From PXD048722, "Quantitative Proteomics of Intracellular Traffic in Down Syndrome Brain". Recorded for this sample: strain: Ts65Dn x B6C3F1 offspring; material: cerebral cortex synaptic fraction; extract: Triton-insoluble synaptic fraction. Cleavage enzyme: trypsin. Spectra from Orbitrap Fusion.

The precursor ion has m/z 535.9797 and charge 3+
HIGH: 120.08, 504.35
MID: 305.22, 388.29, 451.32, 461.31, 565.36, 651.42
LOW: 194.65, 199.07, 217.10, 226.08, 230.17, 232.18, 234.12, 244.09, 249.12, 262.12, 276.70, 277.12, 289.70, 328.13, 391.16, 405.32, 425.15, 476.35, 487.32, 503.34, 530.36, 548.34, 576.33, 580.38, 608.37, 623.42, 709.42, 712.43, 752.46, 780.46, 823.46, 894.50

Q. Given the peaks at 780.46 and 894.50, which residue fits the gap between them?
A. The residue mass of asparagine (N) is 114.04, which matches the gap of 114.04.

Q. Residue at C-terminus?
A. K, lysine.

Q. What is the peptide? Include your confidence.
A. AK(+304.21)FENFNK(+304.21)
Probability correct: 0.99
Alternative assignments: n/a

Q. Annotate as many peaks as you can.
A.
  120.08 imm F
  226.08 int. EN-H2O
  234.12 int. NF-CO
  244.09 int. EN
  249.12 int. FE-CO
  262.12 int. NF
  277.12 int. FE
  305.22 cleaved tag
  391.16 int. FEN
  451.32 y1
  476.35 a2
  487.32 b2-NH3
  504.35 b2
  548.34 y2-NH3
  565.36 y2
  580.38 int. K(+304.21)F
  623.42 a3
  651.42 b3
  709.42 int. K(+304.21)FE
  712.43 y3
  752.46 a4
  780.46 b4
  823.46 int. K(+304.21)FEN
  894.50 b5

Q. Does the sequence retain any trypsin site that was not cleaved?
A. 1, located after K2.